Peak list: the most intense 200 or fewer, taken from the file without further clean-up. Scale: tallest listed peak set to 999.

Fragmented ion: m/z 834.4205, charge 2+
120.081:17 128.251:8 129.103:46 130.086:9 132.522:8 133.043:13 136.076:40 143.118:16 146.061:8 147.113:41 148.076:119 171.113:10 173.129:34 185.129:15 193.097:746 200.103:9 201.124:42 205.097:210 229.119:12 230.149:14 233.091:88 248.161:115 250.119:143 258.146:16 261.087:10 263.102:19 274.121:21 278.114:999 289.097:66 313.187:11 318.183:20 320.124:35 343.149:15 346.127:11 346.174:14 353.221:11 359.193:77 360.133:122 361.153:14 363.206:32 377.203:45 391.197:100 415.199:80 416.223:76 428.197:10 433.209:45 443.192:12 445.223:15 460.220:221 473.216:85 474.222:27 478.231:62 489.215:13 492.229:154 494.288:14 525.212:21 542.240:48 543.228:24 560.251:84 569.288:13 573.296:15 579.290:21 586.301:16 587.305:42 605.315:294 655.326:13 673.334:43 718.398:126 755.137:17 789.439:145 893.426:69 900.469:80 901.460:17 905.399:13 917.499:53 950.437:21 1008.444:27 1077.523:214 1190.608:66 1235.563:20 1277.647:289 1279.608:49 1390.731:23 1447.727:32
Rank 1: (cam)-YGISLC(cam)QAILDETK (0.70)
Measured neutral mass: 1666.826 Da
Assignments: b2 = 278.114, a1 = 193.097, y5 = 605.315, y11 = 1277.647, b4-H2O = 460.220, y9 = 1077.523, y4 = 492.229, y7 = 789.439, a2 = 250.119, y6 = 718.398, int. C(cam)QA = 360.133, y2 = 248.161, b3 = 391.197, int. LC(cam)QA = 473.216, y8-NH3 = 900.469, y3-H2O = 359.193, int. C(cam)Q = 289.097, y10 = 1190.608, b4 = 478.231, y8 = 917.499, y1-H2O = 129.103, y3 = 377.203, int. IS = 201.124, y5-H2O = 587.305, y1 = 147.113, Imm-Y = 136.076, int. IS-CO = 173.129, a3 = 363.206, y4-H2O = 474.222, y12 = 1390.731, int. LC(cam) = 274.121, b8 = 950.437, int. GIS = 258.146, int. GI-CO = 143.118, int. AI = 185.129, b5-H2O = 573.296, y2-H2O = 230.149, int. SLC(cam) = 361.153, int. SLC(cam)Q = 489.215, Imm-C(cam) = 133.043, int. LD = 229.119, int. QAI = 313.187, int. DET = 346.127, int. GI = 171.113, int. QA = 200.103, y1-NH3 = 130.086

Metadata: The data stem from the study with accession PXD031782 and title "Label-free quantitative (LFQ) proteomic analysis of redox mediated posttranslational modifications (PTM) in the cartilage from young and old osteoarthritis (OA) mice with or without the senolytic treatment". The sample was sourced from Mus musculus. Recorded for this sample: strain: C57BL/6; material: knee joint cartilage; health: osteoarthritis (anterior cruciate ligament transection). Cleaved with trypsin. Spectra from Q Exactive HF.